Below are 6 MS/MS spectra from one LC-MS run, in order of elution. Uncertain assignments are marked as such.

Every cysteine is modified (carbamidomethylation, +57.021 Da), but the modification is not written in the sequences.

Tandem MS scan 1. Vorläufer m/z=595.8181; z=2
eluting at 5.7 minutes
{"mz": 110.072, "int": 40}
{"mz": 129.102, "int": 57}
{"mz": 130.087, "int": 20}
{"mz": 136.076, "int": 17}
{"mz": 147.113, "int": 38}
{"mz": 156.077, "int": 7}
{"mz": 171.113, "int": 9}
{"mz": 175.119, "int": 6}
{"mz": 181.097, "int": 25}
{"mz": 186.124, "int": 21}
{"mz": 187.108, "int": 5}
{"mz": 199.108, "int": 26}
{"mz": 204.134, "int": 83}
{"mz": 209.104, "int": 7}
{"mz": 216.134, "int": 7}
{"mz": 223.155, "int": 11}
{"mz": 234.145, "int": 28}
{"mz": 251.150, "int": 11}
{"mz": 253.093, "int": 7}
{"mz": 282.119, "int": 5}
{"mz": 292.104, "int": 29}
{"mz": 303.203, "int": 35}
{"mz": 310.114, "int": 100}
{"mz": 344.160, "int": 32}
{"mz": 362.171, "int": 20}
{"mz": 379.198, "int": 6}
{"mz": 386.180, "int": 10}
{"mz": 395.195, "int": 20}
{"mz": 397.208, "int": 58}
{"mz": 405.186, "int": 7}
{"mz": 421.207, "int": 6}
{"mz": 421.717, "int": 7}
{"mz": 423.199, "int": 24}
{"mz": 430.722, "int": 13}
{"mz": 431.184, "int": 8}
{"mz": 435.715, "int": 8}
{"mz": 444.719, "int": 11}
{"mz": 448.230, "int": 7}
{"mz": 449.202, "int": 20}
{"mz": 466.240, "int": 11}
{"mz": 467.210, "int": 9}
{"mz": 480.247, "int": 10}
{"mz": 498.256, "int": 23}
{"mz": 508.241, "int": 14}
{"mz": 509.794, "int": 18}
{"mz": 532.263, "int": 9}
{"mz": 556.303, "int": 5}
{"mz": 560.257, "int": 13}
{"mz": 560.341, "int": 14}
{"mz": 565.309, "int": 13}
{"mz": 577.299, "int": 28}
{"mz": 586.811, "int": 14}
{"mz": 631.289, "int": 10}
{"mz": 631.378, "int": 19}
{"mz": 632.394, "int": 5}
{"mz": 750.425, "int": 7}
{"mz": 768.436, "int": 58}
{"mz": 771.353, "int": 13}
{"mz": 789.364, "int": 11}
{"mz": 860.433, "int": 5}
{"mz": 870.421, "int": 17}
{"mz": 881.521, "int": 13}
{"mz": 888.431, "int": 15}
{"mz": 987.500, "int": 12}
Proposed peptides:
#1 KEEEIETKGK (20%)
#2 SVSDEIATAGIK (5%)
Neutral mass: 1189.622 Da
Fragment ions (best match):
ion	m/z
y1-H2O	129.10
y1-NH3	130.09
y1	147.11
y2-H2O	186.12
y2-NH3	187.11
y2	204.13
b7-H2O^2+	421.21
p-H2O^2+	586.81
b8	987.50

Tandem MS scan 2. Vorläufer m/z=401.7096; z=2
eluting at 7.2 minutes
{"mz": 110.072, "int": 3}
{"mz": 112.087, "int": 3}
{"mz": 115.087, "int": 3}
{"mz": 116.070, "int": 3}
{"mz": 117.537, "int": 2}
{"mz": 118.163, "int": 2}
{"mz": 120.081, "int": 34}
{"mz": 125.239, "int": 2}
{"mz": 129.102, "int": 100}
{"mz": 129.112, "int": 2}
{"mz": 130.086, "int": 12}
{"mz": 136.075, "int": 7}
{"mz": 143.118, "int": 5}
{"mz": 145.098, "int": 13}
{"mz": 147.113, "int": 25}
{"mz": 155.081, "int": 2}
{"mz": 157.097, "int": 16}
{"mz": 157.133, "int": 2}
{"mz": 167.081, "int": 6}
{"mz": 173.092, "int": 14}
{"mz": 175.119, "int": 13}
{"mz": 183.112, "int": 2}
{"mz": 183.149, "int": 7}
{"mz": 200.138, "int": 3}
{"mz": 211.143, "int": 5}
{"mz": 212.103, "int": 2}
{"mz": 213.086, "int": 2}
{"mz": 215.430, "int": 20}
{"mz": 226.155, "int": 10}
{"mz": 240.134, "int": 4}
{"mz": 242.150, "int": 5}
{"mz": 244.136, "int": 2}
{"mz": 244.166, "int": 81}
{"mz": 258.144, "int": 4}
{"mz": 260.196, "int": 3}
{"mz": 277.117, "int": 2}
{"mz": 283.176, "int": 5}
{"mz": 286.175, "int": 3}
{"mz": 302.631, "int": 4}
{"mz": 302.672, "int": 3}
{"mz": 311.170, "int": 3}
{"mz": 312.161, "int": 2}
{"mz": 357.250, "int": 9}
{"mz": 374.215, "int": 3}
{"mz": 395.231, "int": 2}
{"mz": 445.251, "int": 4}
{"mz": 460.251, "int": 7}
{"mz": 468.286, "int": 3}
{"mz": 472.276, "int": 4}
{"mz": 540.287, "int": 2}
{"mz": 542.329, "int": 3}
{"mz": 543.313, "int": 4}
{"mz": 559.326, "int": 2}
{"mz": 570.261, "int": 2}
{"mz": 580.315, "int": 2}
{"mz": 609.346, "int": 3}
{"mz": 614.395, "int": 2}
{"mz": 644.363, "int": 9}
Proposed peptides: no confident match
Neutral mass: 801.405 Da

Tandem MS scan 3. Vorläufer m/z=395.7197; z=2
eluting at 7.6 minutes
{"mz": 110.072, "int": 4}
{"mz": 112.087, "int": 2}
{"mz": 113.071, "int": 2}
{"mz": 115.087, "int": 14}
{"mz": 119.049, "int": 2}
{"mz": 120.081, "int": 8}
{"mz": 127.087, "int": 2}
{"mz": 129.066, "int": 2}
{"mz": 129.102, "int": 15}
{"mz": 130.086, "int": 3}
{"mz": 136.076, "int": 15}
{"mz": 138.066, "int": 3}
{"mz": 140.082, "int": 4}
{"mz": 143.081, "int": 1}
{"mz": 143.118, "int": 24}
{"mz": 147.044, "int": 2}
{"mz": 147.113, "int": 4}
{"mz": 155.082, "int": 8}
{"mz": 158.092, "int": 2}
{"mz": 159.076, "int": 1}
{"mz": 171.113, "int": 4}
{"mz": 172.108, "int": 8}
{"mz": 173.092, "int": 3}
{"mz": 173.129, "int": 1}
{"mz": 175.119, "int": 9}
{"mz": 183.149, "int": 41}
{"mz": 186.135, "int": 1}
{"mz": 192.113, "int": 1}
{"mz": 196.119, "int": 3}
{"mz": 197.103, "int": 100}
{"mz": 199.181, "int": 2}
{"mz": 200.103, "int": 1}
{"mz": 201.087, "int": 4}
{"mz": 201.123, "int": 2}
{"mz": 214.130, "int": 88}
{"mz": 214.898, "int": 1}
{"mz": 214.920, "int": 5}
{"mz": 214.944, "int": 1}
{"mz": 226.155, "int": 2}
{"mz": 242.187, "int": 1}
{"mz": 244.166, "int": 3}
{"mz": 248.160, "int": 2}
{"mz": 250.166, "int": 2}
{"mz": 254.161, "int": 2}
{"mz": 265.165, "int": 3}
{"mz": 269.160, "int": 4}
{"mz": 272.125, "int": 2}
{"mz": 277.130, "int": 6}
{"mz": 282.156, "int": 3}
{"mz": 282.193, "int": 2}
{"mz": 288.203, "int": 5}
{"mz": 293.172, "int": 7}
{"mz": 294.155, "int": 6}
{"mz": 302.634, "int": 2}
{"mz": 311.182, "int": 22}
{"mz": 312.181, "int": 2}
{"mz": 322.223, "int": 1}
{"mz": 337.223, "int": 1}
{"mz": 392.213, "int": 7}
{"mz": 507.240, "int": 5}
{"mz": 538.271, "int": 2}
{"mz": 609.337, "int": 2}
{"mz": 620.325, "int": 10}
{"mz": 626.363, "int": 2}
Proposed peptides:
#1 GILDSGTK (85%)
Bonds covered: 5 of 7 | Source protein: Glutamate-1-semialdehyde 2,1-aminomutase, chloroplastic (LOC100845106, I1I8X4) | Neutral mass: 789.425 Da
Fragment ions:
ion	m/z
y1-H2O	129.10
y1-NH3	130.09
a2	143.12
y1	147.11
b2	171.11
y2	248.16
y4	392.21
y5	507.24
y6	620.33

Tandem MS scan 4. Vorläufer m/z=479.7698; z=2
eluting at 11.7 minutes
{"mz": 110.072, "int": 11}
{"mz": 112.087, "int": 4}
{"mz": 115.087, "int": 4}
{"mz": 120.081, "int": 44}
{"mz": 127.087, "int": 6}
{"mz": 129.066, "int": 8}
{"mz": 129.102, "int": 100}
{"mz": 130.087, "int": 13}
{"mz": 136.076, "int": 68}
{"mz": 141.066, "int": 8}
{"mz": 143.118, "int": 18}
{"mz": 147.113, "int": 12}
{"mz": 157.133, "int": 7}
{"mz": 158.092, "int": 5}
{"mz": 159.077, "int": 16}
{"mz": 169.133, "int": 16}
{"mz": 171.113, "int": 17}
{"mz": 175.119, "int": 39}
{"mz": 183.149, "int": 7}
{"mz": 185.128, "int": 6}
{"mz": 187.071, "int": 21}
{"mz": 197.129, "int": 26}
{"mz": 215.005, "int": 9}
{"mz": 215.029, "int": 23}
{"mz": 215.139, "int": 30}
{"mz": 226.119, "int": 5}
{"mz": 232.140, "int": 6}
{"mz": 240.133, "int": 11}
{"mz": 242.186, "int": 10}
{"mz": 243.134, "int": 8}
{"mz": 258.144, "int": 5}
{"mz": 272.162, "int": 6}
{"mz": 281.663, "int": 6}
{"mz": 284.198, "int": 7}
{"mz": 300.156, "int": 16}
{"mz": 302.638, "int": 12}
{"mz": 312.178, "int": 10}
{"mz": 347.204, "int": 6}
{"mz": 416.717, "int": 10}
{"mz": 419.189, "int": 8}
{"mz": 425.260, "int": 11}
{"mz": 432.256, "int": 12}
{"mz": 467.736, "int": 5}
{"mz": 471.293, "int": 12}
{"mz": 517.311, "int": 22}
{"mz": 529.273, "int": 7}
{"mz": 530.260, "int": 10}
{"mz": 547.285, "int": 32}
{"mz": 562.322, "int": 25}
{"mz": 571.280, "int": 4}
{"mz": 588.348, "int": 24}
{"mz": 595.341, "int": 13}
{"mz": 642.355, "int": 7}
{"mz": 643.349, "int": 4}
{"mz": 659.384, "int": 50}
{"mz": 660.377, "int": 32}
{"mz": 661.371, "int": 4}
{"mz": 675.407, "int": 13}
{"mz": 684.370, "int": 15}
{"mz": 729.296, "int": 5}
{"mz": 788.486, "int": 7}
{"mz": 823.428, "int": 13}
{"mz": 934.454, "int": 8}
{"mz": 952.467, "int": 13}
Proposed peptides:
#1 DAIAAGITAR (95%)
Bonds covered: 6 of 9 | Source protein: Alanine aminotransferase 2 (LOC100825019, I1I3L2) | Neutral mass: 957.525 Da
Fragment ions:
ion	m/z
imm. R-NH3	112.09
y1-NH3	158.09
a2	159.08
y1	175.12
b2	187.07
a3	272.16
b3	300.16
y3	347.20
y5	517.31
y6	588.35
y7-NH3	642.36
y7	659.38

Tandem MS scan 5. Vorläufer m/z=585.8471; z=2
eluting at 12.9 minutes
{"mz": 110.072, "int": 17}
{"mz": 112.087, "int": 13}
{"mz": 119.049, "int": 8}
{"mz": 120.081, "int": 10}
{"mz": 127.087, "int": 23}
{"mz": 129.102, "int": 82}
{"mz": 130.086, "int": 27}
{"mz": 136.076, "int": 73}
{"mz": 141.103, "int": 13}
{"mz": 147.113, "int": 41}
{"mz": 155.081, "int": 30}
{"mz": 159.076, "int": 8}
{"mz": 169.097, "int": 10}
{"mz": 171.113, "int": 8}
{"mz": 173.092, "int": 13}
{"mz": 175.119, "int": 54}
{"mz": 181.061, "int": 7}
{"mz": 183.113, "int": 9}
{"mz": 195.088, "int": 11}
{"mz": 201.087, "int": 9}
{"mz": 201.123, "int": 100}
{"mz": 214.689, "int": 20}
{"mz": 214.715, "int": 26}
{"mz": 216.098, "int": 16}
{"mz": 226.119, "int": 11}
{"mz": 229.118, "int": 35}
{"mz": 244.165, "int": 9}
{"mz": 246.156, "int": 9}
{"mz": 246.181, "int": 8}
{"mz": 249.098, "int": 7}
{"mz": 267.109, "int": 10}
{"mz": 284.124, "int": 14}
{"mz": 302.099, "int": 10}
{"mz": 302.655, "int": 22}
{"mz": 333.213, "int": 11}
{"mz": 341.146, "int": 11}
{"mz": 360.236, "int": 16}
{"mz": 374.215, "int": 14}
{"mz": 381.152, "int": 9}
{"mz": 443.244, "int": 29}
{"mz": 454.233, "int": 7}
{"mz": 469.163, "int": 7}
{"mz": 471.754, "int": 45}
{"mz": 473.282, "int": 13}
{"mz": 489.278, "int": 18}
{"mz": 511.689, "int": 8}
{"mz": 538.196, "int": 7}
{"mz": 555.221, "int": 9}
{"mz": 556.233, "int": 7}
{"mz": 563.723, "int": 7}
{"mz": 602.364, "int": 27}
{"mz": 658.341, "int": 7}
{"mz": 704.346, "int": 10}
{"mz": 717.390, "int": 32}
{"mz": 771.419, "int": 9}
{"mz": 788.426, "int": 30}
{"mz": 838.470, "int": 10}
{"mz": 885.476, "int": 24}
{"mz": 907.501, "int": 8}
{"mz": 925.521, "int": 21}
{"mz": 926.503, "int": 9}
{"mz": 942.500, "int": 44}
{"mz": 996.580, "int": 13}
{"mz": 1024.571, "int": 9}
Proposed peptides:
#1 [Acetyl]-ATSARPLVSVK (50%)
Neutral mass: 1169.680 Da
Fragment ions:
ion	m/z
imm. R-NH3	112.09
y1-H2O	129.10
y1-NH3	130.09
y1	147.11
y2	246.18
b3-H2O	284.12
y3	333.21
b8	838.47
b9-H2O	907.50
b9	925.52
a10	996.58
b10	1024.57

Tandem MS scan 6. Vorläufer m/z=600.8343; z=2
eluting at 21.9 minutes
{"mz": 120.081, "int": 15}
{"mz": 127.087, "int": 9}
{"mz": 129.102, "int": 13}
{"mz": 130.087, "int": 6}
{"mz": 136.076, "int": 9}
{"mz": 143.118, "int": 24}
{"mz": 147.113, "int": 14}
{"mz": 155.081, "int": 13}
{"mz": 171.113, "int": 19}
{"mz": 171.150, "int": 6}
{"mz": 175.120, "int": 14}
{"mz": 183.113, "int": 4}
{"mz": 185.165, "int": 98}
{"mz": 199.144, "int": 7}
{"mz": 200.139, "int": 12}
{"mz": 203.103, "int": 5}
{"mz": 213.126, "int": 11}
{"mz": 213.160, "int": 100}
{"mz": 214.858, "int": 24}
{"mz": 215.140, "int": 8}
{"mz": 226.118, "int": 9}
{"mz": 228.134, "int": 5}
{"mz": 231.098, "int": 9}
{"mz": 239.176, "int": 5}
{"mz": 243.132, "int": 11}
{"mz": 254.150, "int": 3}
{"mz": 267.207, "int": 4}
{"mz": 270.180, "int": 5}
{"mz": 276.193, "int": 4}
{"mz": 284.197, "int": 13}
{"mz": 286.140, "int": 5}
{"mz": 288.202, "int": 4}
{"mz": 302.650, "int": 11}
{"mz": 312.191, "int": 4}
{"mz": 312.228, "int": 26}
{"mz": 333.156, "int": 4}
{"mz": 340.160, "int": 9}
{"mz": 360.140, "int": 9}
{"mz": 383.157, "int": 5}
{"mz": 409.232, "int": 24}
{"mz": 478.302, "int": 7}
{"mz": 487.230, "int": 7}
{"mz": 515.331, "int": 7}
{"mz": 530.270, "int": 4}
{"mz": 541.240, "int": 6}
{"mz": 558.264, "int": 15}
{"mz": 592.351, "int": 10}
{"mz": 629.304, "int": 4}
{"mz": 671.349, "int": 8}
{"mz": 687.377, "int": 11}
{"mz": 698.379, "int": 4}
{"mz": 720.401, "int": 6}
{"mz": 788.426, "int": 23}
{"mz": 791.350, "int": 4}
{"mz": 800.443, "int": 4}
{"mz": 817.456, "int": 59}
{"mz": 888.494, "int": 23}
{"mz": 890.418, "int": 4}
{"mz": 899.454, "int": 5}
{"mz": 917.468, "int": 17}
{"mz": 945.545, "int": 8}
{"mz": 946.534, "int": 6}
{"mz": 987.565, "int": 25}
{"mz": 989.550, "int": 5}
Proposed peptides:
#1 GLLETGDNILR (98%)
Bonds covered: 7 of 10 | Source protein: ACT domain-containing protein (LOC100835465, I1IP61) | Neutral mass: 1199.654 Da
Fragment ions:
ion	m/z
a2	143.12
b2	171.11
y1	175.12
b3	284.20
y2	288.20
y4	515.33
y6	687.38
y7	788.43
y8-H2O	899.45
y8	917.47

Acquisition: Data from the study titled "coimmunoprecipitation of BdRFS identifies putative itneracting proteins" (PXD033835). The analysed material came from Brachypodium distachyon. Sample details: material: leaf; health: healthy; extract: co-immunoprecipitation eluate, in-gel trypsin digest. The proteins were cleaved with trypsin. Spectra from Q Exactive HF, fragmentation method HCD.